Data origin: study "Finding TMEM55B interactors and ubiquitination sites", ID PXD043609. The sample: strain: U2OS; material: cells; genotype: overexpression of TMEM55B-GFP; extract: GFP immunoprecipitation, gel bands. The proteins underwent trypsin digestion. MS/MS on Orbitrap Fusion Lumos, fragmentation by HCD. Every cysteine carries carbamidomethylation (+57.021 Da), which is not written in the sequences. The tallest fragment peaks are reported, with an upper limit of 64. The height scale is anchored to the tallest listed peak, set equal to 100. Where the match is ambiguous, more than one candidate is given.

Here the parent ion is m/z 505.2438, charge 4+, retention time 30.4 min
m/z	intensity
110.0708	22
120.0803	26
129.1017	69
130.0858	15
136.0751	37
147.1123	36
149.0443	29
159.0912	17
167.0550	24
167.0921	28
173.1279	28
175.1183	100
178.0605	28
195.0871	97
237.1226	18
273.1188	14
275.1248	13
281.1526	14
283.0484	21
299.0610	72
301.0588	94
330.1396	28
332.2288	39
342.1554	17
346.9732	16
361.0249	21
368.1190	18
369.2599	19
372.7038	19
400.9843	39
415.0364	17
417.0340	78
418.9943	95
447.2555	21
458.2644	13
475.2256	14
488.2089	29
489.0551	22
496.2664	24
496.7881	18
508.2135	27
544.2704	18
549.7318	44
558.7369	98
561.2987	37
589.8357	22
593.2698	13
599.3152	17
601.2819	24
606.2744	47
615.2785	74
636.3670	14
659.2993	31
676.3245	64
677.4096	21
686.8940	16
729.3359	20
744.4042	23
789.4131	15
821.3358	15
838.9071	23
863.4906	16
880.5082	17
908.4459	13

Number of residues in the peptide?
Its length is 18 residues.

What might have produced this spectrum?
1) GHFGCVYHGTLLDNDGKK (prob. 0.99)

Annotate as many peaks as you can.
147.1123 [y1]; 332.2288 [y3]; 447.2555 [y4]; 561.2987 [y5]; 281.1526 [y5^2+]; 676.3245 [y6]; 789.4131 [y7]; 599.3152 [y11^2+]; 838.9071 [y15^2+]; 195.0871 [b2]; 342.1554 [b3]; 821.3358 [b7]; 508.2135 [b9^2+]; 558.7369 [b10^2+]; 615.2785 [b11^2+]; 729.3359 [b13^2+]; 129.1017 [y1-H2O]; 130.0858 [y1-NH3]; 544.2704 [y5-NH3]; 659.2993 [y6-NH3]; 549.7318 [b10-H2O^2+]; 606.2744 [b11-H2O^2+]; 167.0921 [a2]; 110.0708 [H immonium]; 120.0803 [F immonium]; 136.0751 [Y immonium]

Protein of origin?
Hepatocyte growth factor receptor (MET, P08581), residues 1087 to 1104.

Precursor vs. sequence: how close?
m/z calculated: 505.2442. Resulting error: -0.7 ppm.